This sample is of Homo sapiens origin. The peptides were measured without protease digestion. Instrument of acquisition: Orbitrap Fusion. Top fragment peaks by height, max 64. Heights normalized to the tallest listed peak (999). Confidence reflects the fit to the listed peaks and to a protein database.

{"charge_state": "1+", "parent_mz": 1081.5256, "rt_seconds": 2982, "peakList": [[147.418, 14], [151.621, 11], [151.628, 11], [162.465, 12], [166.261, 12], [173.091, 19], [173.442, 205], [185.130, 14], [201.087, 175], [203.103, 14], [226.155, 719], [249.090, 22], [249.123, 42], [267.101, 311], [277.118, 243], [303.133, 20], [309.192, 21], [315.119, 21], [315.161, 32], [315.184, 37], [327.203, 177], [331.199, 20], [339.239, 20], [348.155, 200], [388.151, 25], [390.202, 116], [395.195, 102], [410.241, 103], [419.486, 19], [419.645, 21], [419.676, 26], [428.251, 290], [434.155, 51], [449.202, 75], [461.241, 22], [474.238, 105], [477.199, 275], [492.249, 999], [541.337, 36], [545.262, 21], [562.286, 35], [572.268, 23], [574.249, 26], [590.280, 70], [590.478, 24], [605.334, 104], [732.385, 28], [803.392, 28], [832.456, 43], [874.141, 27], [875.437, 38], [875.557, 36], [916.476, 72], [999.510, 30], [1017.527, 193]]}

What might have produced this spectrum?
AEFELPKTM[+15.9949]
Estimated confidence: firm, 99%
Next best: none

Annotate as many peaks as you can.
173.091 a2 | 201.087 b2 | 203.103 y2-CH4SO | 226.155 internal-PK | 249.090 y2-H2O | 249.123 internal-EF-CO | 267.101 y2 | 277.118 internal-EF | 309.192 internal-PKT-H2O | 327.203 internal-PKT | 331.199 y3-CH4SO | 339.239 internal-LPK | 348.155 b3 | 390.202 internal-FEL | 395.195 y3 | 428.251 y4-CH4SO | 449.202 a4 | 474.238 y4-H2O | 477.199 b4 | 492.249 y4 | 541.337 y5-CH4SO | 562.286 a5 | 572.268 b5-H2O | 590.280 b5 | 605.334 y5 | 916.476 b8 | 1017.527 p-CH4SO

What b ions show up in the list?
b2, b3, b4, b5 and b8.

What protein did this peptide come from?
Immunoglobulin-binding protein 1 (IGBP1, P78318), residues 122 to 130.